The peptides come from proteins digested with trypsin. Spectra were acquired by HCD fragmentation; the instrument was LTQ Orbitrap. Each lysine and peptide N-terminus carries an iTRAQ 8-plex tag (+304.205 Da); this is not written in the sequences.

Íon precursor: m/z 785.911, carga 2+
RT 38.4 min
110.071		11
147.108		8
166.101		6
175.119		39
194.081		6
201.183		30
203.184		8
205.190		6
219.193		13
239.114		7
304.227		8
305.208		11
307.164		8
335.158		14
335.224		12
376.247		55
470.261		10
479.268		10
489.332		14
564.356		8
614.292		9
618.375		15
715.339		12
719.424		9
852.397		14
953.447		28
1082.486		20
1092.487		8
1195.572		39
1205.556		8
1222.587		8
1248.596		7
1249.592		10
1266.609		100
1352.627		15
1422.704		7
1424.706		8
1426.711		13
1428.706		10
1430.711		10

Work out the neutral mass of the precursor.
1569.807 Da, i.e. (m/z − 1.00728) × 2.

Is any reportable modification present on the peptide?
No, there is none to report.

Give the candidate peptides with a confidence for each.
ALETHTYFER, very strong, 99%

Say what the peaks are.
110.07  Imm-H
175.12  y1
239.11  TH internal
376.25  b1
470.26  b6-H2O²⁺
479.27  b6²⁺
489.33  b2
614.29  y4
618.38  b3
715.34  y5
719.42  b4
852.40  y6
953.45  y7
1082.49  y8
1195.57  y9

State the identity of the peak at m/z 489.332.
m/z 489.332 is identified as b2, representing the first 2 residues (AL), charge 1+.